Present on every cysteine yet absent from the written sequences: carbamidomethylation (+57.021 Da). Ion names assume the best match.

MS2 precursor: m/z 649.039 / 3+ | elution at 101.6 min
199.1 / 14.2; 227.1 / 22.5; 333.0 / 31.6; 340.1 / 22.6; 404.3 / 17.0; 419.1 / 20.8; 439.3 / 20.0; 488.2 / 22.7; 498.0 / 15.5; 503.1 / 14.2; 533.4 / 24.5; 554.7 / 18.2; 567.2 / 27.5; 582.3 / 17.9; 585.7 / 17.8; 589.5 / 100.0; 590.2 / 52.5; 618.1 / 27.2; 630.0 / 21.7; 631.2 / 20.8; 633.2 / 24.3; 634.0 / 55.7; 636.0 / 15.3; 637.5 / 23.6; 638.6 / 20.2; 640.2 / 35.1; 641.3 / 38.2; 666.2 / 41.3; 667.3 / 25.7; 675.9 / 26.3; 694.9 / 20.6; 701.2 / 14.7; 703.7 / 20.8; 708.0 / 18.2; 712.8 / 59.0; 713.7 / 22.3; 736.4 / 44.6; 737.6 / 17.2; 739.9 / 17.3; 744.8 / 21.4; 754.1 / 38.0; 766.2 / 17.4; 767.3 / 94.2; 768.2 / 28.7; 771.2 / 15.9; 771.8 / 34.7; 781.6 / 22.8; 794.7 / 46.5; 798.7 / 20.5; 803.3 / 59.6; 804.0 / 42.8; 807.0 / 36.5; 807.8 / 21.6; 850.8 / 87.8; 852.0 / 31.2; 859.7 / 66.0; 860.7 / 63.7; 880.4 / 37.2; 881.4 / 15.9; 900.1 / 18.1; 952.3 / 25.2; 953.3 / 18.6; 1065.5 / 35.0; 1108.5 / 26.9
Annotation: 333.0 = y2 +WK, 503.1 = y4 +VA, 666.2 = y5 +Y, 767.3 = y6 +T, 880.4 = y7 +L, 1108.5 = y9 +DI, 554.7 = y9++, 754.1 = y13++, 803.3 = y14++ +V, 859.7 = y15++ +I, 227.1 = b2 +LL, 340.1 = b3 +I, 439.3 = b4 +V, 641.3 = b6 +SN[Deamidated], 419.1 = b8++ +PV, 952.3 = b9 +D, 1065.5 = b10 +I, 533.4 = b10++, 589.5 = b11++ +L, 640.2 = b12++ +T, 771.8 = b14++ +YV, 807.0 = b15++ +A, 900.1 = b16++ +W, 712.8 = b13-H2O++, 199.1 = a2, 768.2 = y6 M+1, 881.4 = y7 M+1, 953.3 = b9 M+1
Peptide: LLIVSN[Deamidated]PVDILTYVAWK
Confidence: 75%
Alternatives: LIIVSN[Deamidated]PVDILTYVAWK, probability 25%
These differ only by I and L, which have the same mass.
Measured neutral mass: 1944.095 Da

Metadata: Proteolytic enzyme: trypsin. Peptides were fragmented with CID. Fragment masses are of low resolution, good to about 0.5 m/z.